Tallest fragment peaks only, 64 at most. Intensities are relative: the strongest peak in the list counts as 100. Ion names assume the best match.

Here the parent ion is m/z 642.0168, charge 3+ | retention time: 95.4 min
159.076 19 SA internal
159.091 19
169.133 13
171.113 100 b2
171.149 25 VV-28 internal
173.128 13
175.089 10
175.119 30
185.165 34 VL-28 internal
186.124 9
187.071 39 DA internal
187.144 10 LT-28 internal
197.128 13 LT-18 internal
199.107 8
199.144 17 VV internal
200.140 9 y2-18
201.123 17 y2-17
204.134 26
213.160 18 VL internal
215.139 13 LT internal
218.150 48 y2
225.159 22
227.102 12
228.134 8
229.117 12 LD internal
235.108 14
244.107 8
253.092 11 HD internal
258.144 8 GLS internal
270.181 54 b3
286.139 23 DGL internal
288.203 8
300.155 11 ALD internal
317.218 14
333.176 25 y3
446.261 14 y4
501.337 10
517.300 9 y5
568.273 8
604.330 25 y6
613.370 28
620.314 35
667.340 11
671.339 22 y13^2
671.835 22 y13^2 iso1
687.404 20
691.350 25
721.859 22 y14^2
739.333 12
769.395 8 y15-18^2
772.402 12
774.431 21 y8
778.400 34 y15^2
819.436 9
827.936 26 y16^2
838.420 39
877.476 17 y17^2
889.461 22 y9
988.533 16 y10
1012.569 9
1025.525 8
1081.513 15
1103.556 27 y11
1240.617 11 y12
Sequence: VAVVLTTHDVDGLSALDAK
Probability correct: 0.99
Elemental formula: C84H142N22O29
Intensity explained: 64%
Precursor neutral mass: 1923.029 Da
Order taken from the database: V1-A2, G12-L13, A18-K19

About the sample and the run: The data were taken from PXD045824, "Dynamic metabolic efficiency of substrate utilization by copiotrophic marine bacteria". Species in the dataset: Alteromonas macleodii and Ruegeria pomeroyi DSS-3. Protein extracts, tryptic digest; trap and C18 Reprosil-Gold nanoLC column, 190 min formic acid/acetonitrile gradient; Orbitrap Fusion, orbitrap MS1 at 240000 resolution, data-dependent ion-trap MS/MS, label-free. Sample conditions: strain: DSS-3; material: cells; medium: acetate. Digestion of the proteins employed trypsin. Spectra from Orbitrap Fusion.